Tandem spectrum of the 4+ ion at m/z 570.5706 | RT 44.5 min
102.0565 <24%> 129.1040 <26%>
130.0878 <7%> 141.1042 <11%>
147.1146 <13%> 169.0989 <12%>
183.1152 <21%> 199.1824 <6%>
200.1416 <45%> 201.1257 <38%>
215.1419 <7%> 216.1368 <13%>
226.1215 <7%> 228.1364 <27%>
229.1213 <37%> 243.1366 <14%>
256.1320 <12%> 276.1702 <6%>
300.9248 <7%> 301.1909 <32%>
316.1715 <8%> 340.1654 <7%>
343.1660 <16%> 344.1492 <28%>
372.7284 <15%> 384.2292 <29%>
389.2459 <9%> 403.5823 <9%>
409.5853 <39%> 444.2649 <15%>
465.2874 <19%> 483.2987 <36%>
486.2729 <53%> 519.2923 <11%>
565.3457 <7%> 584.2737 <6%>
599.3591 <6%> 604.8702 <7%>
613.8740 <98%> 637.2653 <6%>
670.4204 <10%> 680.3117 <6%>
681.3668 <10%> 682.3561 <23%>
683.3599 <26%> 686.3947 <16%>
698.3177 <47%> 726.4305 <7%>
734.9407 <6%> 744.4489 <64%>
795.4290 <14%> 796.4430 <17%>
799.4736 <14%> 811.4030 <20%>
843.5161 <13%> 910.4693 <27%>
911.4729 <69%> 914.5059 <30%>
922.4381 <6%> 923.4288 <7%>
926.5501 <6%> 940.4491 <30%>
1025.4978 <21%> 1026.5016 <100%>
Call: NPQTGAEIEIPASKVPAFKPGK - secure, 99%
Modified residues: none
Elemental formula: C103H167N27O31
Calculated monoisotopic mass: 2278.2321 Da
Matched intensity: 43%
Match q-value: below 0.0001
Protein match: DNA-binding protein HU (KII88_07705, A0AB35G0M5)
Taxon: Leuconostoc gelidum
Order not fixed by the main ion series: N1-Q3, T4-E7, A12-K14, P16-K19, P20-G21
Ion assignments: 102.0565 Imm-E; 129.1040 y1-H2O; 130.0878 y1-NH3; 147.1146 y1; 256.1320 internal PAS; 301.1909 y3; 316.1715 internal PAF; 340.1654 b3; 372.7284 y7²⁺; 384.2292 internal PASK; 409.5853 y12³⁺; 444.2649 internal PAFK; 483.2987 internal PASKV; 565.3457 y11²⁺; 584.2737 internal PQTGAE; 604.8702 y12-H2O²⁺; 613.8740 y12²⁺; 670.4204 y13²⁺; 680.3117 b7-H2O; 698.3177 b7; 726.4305 y14-NH3²⁺; 734.9407 y14²⁺; 744.4489 y7; 811.4030 b8; 843.5161 y8; 922.4381 b9-H2O; 923.4288 b9-NH3; 940.4491 b9
Likely interfering peptide: NLDLSIPQNK (2+), giving 228.1364 b2; 343.1660 b3; 486.2729 y4; 599.3591 y5; 686.3947 y6; 799.4736 y7; 914.5059 y8

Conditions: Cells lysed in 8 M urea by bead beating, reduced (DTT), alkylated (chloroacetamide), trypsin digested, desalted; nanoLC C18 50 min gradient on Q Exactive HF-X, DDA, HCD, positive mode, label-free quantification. Protein digestion was performed with trypsin. Recorded with HCD fragmentation (instrument: Q Exactive HF-X).